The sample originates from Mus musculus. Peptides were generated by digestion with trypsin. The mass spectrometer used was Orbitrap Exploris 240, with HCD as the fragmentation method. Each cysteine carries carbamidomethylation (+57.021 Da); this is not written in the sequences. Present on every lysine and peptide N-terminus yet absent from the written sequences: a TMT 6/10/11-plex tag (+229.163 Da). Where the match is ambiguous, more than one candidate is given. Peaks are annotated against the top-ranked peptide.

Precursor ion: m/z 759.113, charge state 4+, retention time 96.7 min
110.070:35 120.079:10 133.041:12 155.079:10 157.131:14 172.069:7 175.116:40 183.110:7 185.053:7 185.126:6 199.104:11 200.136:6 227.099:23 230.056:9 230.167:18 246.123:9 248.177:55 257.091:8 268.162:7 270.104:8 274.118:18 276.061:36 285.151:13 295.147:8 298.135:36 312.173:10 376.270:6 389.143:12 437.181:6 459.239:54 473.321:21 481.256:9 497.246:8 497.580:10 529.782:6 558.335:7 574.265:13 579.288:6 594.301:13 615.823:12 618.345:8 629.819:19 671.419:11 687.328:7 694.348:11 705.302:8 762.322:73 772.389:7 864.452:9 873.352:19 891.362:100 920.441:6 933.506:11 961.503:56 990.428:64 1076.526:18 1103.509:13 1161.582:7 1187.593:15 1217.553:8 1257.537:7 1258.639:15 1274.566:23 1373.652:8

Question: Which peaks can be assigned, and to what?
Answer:
ion	m/z
y7	891.362
y6	762.322
y8	990.428
y3	459.239
y1	175.116
internal CD	276.061
internal PEA	298.135
immonium H	110.070
y11	1274.566
internal EP	227.099
y7-18	873.352
intact tag	230.167
internal AL-28	157.131
y4	574.265
internal LGN	285.151
y9	1103.509
immonium C(cam)	133.041
internal EP-28	199.104
internal PG	155.079
immonium F	120.079
y2	312.173
y2-17	295.147
y5	705.302
y10	1217.553
internal DPG	270.104
internal GN	172.069
internal PGL	268.162
y11-17	1257.537
internal AL	185.126
y7-18^2+	437.181

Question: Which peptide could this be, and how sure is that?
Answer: ICDPGLTSFEPEALGNLVEGMDFHR
Reliability: very high, 99%

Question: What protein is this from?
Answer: Calcium/calmodulin-dependent protein kinase type II subunit beta (Camk2b, P28652), residues 436 to 460.

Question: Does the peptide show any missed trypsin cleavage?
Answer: None.

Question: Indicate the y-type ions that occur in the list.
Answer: y1, y2, y3, y4, y5, y6, y7, y8, y9, y10 and y11.

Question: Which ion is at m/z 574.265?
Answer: The ion y4 gives the peak at m/z 574.265; it corresponds to the last 4 residues (DFHR), charge 1+.